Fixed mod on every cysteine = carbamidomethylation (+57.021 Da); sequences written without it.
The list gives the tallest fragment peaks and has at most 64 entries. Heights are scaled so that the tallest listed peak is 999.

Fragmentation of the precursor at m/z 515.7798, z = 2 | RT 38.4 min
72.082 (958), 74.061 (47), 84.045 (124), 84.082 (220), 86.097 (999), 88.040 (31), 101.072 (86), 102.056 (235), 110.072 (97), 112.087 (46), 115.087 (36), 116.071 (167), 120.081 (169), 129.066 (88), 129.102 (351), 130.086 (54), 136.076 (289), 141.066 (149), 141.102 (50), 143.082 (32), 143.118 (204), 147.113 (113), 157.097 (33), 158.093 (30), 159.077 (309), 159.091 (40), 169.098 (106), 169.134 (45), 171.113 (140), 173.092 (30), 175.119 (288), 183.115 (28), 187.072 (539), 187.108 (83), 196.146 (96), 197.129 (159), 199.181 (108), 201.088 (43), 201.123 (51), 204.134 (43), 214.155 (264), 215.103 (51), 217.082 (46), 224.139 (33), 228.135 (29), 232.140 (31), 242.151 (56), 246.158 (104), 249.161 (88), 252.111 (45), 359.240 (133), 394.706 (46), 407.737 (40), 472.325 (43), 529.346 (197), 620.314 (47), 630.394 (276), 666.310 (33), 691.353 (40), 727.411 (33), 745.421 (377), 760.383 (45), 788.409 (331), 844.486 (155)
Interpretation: GEVDTGLIAR (high)
Modified residues: none; Chemical formula: C43H75N13O16; Mass error: -0.4 ppm; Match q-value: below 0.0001; Organism: Paracoccus denitrificans; Neutral mass: 1029.545 Da; Order not shown by the fragments: G1-E2
Interpreted peaks:
mz,ion
86.097,immonium L/I
72.082,immonium V
187.072,b2
745.421,y7
159.077,a2
175.119,y1
630.394,y6
102.056,immonium E
143.118,internal-GL-CO
529.346,y5
844.486,y8
171.113,internal-GL
359.240,y3
84.045,immonium E-H2O
246.158,y2
187.108,internal-VD-CO
215.103,internal-VD
74.061,immonium T
112.087,immonium R-NH3
217.082,internal-DT
472.325,y4
727.411,y7-H2O
88.040,immonium D
158.093,y1-NH3

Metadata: Species: Paracoccus denitrificans PD1222. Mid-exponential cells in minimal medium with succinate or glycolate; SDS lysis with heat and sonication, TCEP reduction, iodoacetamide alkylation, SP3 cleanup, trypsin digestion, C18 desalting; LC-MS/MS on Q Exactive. Conditions of this sample: strain: PD1222; material: cells; time: mid-exponential phase; extract: SDS lysate, tryptic peptides (SP3). Digested with trypsin. Measured on Q Exactive.